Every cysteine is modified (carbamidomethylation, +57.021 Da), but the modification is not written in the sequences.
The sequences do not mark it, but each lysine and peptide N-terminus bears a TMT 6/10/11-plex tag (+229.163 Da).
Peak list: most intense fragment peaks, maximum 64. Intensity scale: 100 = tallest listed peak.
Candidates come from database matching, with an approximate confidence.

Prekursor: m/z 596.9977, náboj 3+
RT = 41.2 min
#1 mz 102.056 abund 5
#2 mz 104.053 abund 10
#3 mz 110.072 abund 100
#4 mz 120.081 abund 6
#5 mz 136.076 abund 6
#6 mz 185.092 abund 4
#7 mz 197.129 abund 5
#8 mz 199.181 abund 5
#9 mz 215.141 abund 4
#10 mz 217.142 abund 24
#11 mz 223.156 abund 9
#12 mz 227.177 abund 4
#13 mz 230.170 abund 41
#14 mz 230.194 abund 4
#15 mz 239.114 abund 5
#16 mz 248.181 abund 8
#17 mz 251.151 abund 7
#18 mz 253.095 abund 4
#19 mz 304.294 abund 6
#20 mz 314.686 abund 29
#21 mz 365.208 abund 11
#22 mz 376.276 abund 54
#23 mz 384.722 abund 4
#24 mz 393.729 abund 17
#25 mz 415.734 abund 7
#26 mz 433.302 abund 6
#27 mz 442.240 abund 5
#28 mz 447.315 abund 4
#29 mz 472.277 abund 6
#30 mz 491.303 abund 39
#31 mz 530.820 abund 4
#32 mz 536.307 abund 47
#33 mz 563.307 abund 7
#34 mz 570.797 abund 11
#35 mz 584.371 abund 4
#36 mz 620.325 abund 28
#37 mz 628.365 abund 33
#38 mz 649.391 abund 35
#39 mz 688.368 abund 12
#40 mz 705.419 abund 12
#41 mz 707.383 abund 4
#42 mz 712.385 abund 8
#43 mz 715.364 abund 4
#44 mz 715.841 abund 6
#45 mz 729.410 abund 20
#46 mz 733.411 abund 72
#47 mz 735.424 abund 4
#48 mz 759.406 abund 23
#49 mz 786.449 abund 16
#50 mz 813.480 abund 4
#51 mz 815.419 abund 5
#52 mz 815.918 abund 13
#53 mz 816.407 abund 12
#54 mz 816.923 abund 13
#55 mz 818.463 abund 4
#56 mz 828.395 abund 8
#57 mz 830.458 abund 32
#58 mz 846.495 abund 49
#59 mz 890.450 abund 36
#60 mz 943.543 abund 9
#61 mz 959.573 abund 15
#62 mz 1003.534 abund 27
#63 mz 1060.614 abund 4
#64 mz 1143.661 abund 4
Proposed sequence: TVEEAMLHICK
P(correct): 99%
Alternative assignments: none close
Modifications: only the fixed ones
Theoretical neutral mass: 1787.9680 Da
Error: +1.8 ppm
Cleavages seen: 7 of 10
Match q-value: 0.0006
Order not shown by the fragments: T1-E4
Ions assigned: y1+ 376.28; y2+ 536.31; y3+ 649.39; y4+ 786.45; y4++ 393.73; b4+ 688.37; b5+ 759.41; b6+ 890.45; b7+ 1003.53; b8++ 570.80; immonium E 102.06; immonium M 104.05; immonium H 110.07; cleaved tag 230.17
Likely also present: FGEGIIITTHDK/3 at m/z 597.01, with y2+ 491.30; b3+ 563.31; b4+ 620.33; y3+ 628.37; y4+ 729.41; b5+ 733.41; y5+ 830.46; b6+ 846.50; y6+ 943.54; b7+ 959.57

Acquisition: The sample analysed here came from Rattus norvegicus. Conditions of this sample: material: adenohypophysis; multiplexed conditions: negative control and GnRH (gonadorelin) treated. Protease: trypsin. Which instrument and fragmentation? Q Exactive HF and HCD.